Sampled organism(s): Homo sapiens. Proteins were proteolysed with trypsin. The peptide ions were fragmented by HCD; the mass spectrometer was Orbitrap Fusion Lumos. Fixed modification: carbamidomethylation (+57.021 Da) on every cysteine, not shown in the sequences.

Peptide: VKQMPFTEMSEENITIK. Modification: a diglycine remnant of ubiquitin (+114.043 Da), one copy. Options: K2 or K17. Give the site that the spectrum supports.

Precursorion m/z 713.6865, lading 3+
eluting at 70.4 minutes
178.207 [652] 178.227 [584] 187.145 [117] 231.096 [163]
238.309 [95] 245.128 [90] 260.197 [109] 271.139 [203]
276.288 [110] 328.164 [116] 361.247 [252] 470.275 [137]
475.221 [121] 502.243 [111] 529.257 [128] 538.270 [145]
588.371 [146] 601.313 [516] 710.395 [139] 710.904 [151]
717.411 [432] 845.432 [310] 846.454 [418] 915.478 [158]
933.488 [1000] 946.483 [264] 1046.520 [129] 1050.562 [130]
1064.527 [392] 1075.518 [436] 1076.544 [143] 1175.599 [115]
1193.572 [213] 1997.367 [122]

The modification is placed on K2, which gives VK(gg)QMPFTEMSEENITIK. K2 fits b4 at 601.313, y8 at 933.488 and b8 at 1075.518; the alternative, K17, fails to.

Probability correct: 0.99
Fragment ions:
- 260.197: y2
- 361.247: y3
- 588.371: y5
- 717.411: y6
- 846.454: y7
- 933.488: y8
- 1064.527: y9
- 1193.572: y10
- 470.275: b3
- 601.313: b4
- 845.432: b6
- 946.483: b7
- 1075.518: b8
- 538.270: b8++
- 915.478: y8-H2O
- 1046.520: y9-H2O
- 529.257: b8-H2O++
- 231.096: TE internal
- 245.128: PF internal
- 475.221: PFTE internal
- 502.243: K(gg)QM internal